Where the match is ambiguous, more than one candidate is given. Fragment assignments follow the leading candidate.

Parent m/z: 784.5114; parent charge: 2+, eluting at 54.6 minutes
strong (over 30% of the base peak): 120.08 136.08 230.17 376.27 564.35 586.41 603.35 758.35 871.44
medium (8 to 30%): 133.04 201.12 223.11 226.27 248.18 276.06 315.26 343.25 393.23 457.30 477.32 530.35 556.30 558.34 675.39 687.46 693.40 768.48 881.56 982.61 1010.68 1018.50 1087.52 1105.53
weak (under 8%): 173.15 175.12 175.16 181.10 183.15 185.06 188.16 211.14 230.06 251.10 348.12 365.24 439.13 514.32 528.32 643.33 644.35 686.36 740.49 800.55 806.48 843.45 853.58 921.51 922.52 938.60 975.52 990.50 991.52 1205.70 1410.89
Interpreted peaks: {"230.17": "tag ion", "315.26": "a1", "343.25": "b1", "376.27": "y1", "457.30": "b2", "530.35": "a3", "558.34": "b3", "586.41": "y3", "687.46": "y4", "740.49": "a5", "768.48": "b5", "800.55": "y5", "881.56": "b6", "982.61": "b7", "1010.68": "y7"}
Putative IDs: {"[TMT6plex]-INTPLLTPLK[TMT6plex]": "99%"}
Elemental formula: C68[13C]8H132N14[15N]2O18
Precursor mass error: -2.0 ppm
Intensity explained: 33%
Backbone bonds with an ion: 7 of 9
Precursor neutral mass: 1567.008 Da
Order not shown by the fragments: P4-L5, P8-L9

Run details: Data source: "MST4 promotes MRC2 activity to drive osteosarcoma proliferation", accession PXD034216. Organism(s): Homo sapiens. Sample details: strain: SaOS-2; material: osteosarcoma cells; tmt mix: MST4 overexpression and empty vector control, three replicates each. The protease here was trypsin. The peptide ions were fragmented by HCD; the mass spectrometer was Orbitrap Fusion.